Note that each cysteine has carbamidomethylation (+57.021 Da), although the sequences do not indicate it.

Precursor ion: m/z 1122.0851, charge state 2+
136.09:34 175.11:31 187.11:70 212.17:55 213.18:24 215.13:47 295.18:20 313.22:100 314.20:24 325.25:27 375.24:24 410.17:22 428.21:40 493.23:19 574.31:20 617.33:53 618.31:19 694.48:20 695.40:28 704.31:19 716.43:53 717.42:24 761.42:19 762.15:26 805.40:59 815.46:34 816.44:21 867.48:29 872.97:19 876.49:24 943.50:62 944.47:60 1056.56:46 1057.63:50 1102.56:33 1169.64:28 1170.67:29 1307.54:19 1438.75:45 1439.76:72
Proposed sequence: DVYDPNTPTALIQVVNQSIR
Probability correct: 99%
Cleavages seen: 12 of 19 | Taxon: Salmonella phage | Neutral mass: 2242.156 Da
Labelled peaks: imm Y 136.09, y1 175.11, a2 187.11, b2 215.13, y3 375.24, b4 493.23, y5 617.33, y5 iso1 618.31, b6 704.31, y6 716.43, y6 iso1 717.42, y14-H2O++ 761.42, b7 805.40, y7 815.46, y7 iso1 816.44, y16++ 876.49, y8 943.50, y9 1056.56, y10 1169.64, b11-NH3 1170.67, y13 1438.75

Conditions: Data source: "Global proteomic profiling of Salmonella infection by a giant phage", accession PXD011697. Biological source: Salmonella phage SPN3US. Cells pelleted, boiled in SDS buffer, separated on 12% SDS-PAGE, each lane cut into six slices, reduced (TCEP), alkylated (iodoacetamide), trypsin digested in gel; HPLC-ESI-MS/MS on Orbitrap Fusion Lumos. Conditions of this sample: material: cells; medium: M9CA medium with glucose. Digestion protease: trypsin. Acquisition was done on Orbitrap Fusion Lumos. The fragment scans are low resolution (about ±0.5 m/z).